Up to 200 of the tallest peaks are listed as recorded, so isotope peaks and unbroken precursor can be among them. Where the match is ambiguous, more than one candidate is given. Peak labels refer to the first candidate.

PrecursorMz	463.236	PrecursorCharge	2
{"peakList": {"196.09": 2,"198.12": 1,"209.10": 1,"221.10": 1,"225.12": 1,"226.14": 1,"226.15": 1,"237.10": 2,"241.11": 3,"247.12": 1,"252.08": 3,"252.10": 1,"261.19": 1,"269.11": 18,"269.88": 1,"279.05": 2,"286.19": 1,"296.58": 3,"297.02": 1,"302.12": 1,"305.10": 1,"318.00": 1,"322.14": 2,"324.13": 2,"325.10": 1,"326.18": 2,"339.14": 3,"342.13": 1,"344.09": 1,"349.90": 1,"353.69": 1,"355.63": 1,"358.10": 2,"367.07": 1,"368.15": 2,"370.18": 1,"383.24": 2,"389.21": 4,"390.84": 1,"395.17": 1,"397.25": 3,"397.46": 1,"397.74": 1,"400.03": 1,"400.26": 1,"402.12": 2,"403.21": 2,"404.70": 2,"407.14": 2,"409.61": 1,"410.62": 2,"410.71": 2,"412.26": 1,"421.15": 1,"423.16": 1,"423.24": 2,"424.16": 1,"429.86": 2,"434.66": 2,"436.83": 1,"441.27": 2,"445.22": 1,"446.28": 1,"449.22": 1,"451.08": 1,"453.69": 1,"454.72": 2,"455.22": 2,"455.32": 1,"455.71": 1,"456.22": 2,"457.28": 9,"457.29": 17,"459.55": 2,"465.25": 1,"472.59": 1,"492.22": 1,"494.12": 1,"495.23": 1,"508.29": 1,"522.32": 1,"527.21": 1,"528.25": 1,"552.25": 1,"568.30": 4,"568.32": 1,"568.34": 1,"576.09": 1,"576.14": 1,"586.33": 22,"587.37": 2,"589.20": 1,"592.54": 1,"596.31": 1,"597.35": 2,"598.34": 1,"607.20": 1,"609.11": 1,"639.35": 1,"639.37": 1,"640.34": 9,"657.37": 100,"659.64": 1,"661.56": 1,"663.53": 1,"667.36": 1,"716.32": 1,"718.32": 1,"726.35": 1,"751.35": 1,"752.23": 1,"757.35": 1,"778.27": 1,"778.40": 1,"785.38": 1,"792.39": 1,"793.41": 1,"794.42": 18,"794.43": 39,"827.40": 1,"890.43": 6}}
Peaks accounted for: y3+ at 400.26, y4+ at 457.29, y5+ at 586.33, y6+ at 657.37, y7+ at 794.43, b2+ at 269.11, b7+ at 751.35, y2-NH3+ at 286.19, y3-NH3+ at 383.24, y5-H2O+ at 568.32, y6-NH3+ at 640.34, b3-H2O+ at 322.14, a2+ at 241.11, p-NH3++ at 454.72, int HA at 209.10, p-NH3++ isotope at 455.22
Proposed peptide: MHAEGPKR
Chance of being right: 99%
Could also be: -
Formula: C38H64N14O11S
Theoretical neutral mass: 924.4600 Da
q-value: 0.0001
Source protein: DNA-directed RNA polymerase subunit alpha (rpoA, B8H4F8)
Stretches of unproven order: P6-K7

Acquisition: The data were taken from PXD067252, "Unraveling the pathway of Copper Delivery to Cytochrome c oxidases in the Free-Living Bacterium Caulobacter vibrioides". Sample from Caulobacter vibrioides NA1000. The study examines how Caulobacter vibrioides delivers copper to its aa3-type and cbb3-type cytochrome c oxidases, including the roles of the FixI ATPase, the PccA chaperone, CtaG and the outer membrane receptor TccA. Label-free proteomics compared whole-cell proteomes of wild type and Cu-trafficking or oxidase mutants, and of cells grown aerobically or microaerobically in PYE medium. Sample conditions: strain: NA1000; material: whole cells. Peptides were generated by digestion with trypsin. Analysis was carried out on timsTOF Pro.